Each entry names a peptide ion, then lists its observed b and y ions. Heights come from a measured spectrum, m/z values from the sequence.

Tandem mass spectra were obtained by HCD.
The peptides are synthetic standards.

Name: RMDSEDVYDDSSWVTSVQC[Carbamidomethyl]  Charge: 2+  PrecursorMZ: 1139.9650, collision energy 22
- 179.048,60 "y1"
- 307.107,1000 "y2"
- 406.175,243 "y3"
- 493.208,303 "y4"
- 594.255,760 "y5"
- 693.324,377 "y6"
- 833.346,310 "b7"
- 843.341,263 "b14^2+"
- 893.865,224 "b15^2+"
- 996.409,294 "b8"
- 1050.944,385 "b18^2+"
- 1446.584,73 "y12"
- 1586.606,125 "b13"
- 1685.675,125 "b14"

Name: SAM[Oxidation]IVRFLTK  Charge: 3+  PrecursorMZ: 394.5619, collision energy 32
- 147.113,1000 "y1"
- 159.076,682 "b2"
- 248.160,613 "y2"
- 306.112,129 "b3"
- 337.686,64 "b6^2+"
- 361.245,51 "y3"
- 382.245,318 "y6^2+"
- 438.787,642 "y7^2+"
- 508.313,97 "y4"
- 512.305,442 "y8^2+"
- 547.823,179 "y9^2+"
- 664.414,282 "y5"
- 674.365,128 "b6"
- 763.482,675 "y6"
- 821.434,39 "b7"
- 876.567,308 "y7"

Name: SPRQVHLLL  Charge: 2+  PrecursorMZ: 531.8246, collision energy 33
- 132.102,70 "y1"
- 245.186,87 "y2"
- 341.193,10 "b3"
- 353.193,1000 "b6^2+"
- 409.735,547 "b7^2+"
- 466.277,149 "b8^2+"
- 469.252,14 "b4"
- 568.320,194 "b5"
- 705.379,425 "b6"
- 818.463,93 "b7"

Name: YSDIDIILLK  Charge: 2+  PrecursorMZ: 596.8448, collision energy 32
- 147.113,198 "y1"
- 251.103,451 "b2"
- 260.197,281 "y2"
- 366.130,447 "b3"
- 373.281,442 "y3"
- 479.214,28 "b4"
- 486.365,267 "y4"
- 594.241,67 "b5"
- 599.449,221 "y5"
- 707.325,55 "b6"
- 714.476,788 "y6"
- 820.409,39 "b7"
- 827.560,381 "y7"
- 933.493,10 "b8"
- 942.587,977 "y8"
- 1029.619,1000 "y9"

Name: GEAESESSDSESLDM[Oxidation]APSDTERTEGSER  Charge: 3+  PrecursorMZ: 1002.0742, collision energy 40
- 175.119,705 "y1"
- 187.071,595 "b2"
- 258.108,425 "b3"
- 304.162,96 "y2"
- 387.151,146 "b4"
- 417.707,110 "y7^2+"
- 448.215,591 "y4"
- 482.228,85 "y8^2+"
- 532.752,1000 "y9^2+"
- 577.258,166 "y5"
- 678.305,225 "y6"
- 682.308,872 "y12^2+"
- 717.826,432 "y13^2+"
- 791.344,330 "y14^2+"
- 834.406,134 "y7"
- 905.400,140 "y16^2+"
- 948.916,133 "y17^2+"
- 963.449,112 "y8"
- 1056.953,124 "y19^2+"
- 1064.497,336 "y9"
- 1363.608,102 "y12"